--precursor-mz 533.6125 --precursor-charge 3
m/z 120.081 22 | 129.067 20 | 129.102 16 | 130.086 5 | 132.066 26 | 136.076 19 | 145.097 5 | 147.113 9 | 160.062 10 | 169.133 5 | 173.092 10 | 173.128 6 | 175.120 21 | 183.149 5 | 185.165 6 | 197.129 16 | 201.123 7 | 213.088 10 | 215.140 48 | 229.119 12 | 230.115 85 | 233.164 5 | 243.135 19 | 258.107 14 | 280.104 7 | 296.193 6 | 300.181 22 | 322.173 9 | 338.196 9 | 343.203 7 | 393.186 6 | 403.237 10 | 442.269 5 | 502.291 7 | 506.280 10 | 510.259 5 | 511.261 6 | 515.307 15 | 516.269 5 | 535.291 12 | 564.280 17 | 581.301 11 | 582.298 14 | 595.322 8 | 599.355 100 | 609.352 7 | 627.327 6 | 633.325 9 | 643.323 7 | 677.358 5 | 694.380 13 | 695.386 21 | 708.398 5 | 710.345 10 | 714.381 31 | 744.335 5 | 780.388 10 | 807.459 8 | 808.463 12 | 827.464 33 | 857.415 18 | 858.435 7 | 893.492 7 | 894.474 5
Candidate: [Formyl]-NHLLHVFDEYKR
Certainty: 0.70
Close rivals: another sequence or form - 0.30
Measured neutral mass: 1597.816 Da
Fragment matches:
| m/z | ion |
|---|---|
| 120.081 | F immonium |
| 136.076 | Y immonium |
| 175.120 | y1 |
| 280.104 | b2 |
| 322.173 | b5++ |
| 393.186 | b3 |
| 506.280 | b4 |
| 595.322 | y4 |
| 643.323 | b5 |
| 710.345 | y5 |
| 857.415 | y6 |

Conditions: Sample from Homo sapiens. Pediatric focal segmental glomerulosclerosis patients were compared by steroid response to find proteins and pathways linked to steroid resistance. Formalin-fixed paraffin-embedded renal biopsies from steroid-sensitive and steroid-resistant patients were profiled by label-free LC-MS/MS proteomics. Proteolytic enzyme: trypsin. Run on Q Exactive HF, fragmented with HCD.